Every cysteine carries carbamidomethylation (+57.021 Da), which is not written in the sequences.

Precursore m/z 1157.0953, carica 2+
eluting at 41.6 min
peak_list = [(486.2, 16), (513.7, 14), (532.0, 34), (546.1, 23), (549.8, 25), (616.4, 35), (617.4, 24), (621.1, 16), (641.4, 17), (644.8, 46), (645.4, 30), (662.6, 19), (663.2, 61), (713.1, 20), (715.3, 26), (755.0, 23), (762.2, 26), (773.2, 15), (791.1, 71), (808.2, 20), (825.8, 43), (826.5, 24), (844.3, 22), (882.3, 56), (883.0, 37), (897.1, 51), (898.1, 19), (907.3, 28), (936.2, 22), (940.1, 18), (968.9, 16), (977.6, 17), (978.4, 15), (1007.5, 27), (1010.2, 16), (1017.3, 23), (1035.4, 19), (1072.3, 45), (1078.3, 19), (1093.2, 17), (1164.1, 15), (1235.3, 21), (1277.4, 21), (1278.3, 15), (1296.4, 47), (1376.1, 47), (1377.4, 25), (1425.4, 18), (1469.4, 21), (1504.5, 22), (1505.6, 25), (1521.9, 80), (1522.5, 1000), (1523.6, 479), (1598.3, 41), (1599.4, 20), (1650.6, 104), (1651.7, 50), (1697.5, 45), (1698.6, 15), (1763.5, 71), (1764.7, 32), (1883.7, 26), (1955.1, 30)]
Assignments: b5-18 532.0 | y6 616.4 | b6 663.2 | y7 715.3 | b7-18 773.2 | y15^2 825.8 | y8 844.3 | y16^2 882.3 | y9 1007.5 | b9 1017.3 | b11 1235.3 | y12 1296.4 | b13 1469.4 | y14-18 1504.5 | y14-17 1505.6 | y14 1522.5 | y14+i 1523.6 | y15 1650.6 | y15+i 1651.7 | b15 1697.5 | b15+i 1698.6 | y16 1763.5 | y16+i 1764.7 | b17 1883.7
Assignment: VATYDLKPEMSAYEVGEALVK
Reliability: 99%
Alternatives: none
PTMs: none | Calculated mass: 2312.1610 Da | Share of listed intensity explained: 68% | Backbone bonds with an ion: 10 of 20 | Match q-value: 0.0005 | Taxon: Trichococcus patagoniensis | Precursor neutral mass: 2312.176 Da | Order not shown by the fragments: V1-D5, P8-E9, M10-S11, G16-E17, A18-K21

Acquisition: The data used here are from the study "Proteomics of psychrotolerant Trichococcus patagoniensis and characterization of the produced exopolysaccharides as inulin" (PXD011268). Sample organism: Trichococcus patagoniensis. Conditions of this sample: strain: DSM 18806T; material: cells; treatment: growth at 30 °C; extract: French press lysate, in-gel tryptic digest; fraction: gel slice b. Digest: trypsin. Instrument: LTQ Orbitrap (fragmentation by CID). The fragment scans are low resolution (about ±0.5 m/z).